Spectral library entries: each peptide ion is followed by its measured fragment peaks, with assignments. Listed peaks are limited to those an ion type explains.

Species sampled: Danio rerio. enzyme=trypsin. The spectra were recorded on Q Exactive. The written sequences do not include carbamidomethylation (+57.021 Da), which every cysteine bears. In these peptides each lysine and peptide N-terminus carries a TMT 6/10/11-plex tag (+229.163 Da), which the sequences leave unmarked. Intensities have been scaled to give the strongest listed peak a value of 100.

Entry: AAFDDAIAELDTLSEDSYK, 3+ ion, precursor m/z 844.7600
201.087 12 int(AE)
230.170 27 whole tag
376.276 52 y1
539.342 8 y2
626.371 39 y3
741.400 21 y4
749.366 57 b5
820.404 100 b6
933.487 26 b7
957.477 35 y6
1004.525 11 b8
1133.565 25 b9
Est. probability: 99%